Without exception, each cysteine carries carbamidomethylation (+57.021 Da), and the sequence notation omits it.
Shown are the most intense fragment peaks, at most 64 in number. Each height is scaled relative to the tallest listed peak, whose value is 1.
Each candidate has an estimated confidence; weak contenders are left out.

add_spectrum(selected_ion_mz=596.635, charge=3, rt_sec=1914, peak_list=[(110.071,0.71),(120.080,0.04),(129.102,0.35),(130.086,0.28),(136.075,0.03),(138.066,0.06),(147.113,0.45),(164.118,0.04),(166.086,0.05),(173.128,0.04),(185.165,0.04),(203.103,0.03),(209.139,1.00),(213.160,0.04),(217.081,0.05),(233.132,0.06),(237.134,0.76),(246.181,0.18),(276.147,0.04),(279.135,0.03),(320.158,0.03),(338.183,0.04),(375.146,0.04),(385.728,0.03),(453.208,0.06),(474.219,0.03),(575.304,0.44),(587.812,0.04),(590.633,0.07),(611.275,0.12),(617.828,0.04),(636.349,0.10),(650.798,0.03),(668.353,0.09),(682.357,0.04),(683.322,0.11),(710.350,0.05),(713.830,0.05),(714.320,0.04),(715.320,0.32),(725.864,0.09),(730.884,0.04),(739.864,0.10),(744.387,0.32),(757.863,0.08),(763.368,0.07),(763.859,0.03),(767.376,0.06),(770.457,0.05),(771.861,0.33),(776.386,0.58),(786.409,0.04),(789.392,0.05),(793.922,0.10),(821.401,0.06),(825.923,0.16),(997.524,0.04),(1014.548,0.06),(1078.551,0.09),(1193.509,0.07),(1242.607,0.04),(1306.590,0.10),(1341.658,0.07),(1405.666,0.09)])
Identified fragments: 147.113 is y1 +K, 246.181 is y2 +V, 1078.551 is y9, 617.828 is y11++ +GV, 668.353 is y12++ +T, 725.864 is y13++ +D, 776.386 is y14++ +T, 825.923 is y15++ +V, 237.134 is b2 +HV, 338.183 is b3 +T, 453.208 is b4 +D, 611.275 is b6 +TG, 710.350 is b7 +V, 767.376 is b8 +G, 650.798 is b12++, 715.320 is b13++ +E, 771.861 is b14++ +L, 821.401 is b15++ +V, 129.102 is y1-H2O, 130.086 is y1-NH3, 636.349 is y12-CH4SO++, 744.387 is y14-CH4SO++, 793.922 is y15-CH4SO++, 209.139 is a2, 575.304 is precursor-CH4SO+++, 590.633 is precursor-H2O+++, 185.165 is internal LV-CO, 213.160 is internal LV, 217.081 is internal TD, 110.071 is immonium H
Proposed sequence: HVTDTGVGM(ox)TREELVK
How sure: 99%
Also possible: none
Elemental formula: C74H126N22O27S
Share of listed intensity explained: 80%
Backbone bonds with an ion: 12 of 15
From protein: Endoplasmin (HSP90B1, P14625)
Residues: 146-161
Neutral mass: 1786.883 Da
Order not shown by the fragments: M9-E12

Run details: The sample comes from Homo sapiens. Fragmentation = HCD.